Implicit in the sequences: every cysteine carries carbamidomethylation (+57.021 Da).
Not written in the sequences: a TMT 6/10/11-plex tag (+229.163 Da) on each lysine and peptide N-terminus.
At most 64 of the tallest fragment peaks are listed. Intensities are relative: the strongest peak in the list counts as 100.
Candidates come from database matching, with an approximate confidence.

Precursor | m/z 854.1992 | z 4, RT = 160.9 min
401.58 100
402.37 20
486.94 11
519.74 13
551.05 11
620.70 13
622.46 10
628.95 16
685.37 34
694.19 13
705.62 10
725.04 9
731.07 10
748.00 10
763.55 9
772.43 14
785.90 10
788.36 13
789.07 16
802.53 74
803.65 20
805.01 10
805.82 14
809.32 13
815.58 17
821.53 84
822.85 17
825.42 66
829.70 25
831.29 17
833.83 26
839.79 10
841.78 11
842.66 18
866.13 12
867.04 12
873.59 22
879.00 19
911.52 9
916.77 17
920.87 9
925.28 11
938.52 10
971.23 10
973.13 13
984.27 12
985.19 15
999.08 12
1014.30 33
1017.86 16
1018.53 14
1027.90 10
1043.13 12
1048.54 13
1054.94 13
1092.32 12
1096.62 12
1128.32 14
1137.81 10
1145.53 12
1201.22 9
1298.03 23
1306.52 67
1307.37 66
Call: QELANSSDVTLPDRPLS[+79.9663]PPLTAPPTMK
Confidence: possible, 55%
Lower-ranked matches: QELANS[+79.9663]SDVTLPDRPLSPPLTAPPTMK (unlikely, 15%); QELANSS[+79.9663]DVTLPDRPLSPPLTAPPTMK (unlikely, 15%)
Too few site-determining ions to place the modification firmly.
Observed mass: 3412.768 Da
Marked peaks (top candidate): 802.53 -> y5, 873.59 -> y6, 725.04 -> y11^2, 1014.30 -> y16^2, 1306.52 -> b22^2 or b23-H3PO4^2, 803.65 -> y5 isotope

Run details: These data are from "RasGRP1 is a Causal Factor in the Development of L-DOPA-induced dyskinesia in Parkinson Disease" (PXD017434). The biological source of the sample is Mus musculus. Conditions of this sample: material: striatum; treatment: L-DOPA; extract: phosphopeptide enrichment (Fe-NTA). The protein sample was treated with trypsin for digestion. Instrument: Orbitrap Fusion; fragmentation: CID. Low-resolution MS/MS; allow 0.5 m/z on fragment masses.